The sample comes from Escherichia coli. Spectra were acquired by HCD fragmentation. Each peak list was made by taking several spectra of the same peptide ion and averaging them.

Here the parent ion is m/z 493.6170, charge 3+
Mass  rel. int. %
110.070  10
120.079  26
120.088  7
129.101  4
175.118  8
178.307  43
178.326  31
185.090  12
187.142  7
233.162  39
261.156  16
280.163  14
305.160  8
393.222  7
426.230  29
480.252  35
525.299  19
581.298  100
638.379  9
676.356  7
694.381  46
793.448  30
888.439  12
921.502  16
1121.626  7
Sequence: IFPSIQVITSAFR (0.99)
Theoretical neutral mass: 1477.8293 Da
Explained intensity: 77%
Protein match: Putative transposon gamma-delta 80.3 kDa protein (tnpX, Q00042)
Protein's organism: Escherichia coli
What each peak is: 120.079 F immonium, 175.118 y1, 185.090 internal PS, 233.162 a2, 261.156 b2, 305.160 y2-NH3, 393.222 y3, 426.230 internal PSIQ, 480.252 y4, 525.299 internal PSIQV, 581.298 y5, 638.379 internal PSIQVI, 676.356 y6-H2O, 694.381 y6, 793.448 y7, 921.502 y8, 1121.626 y10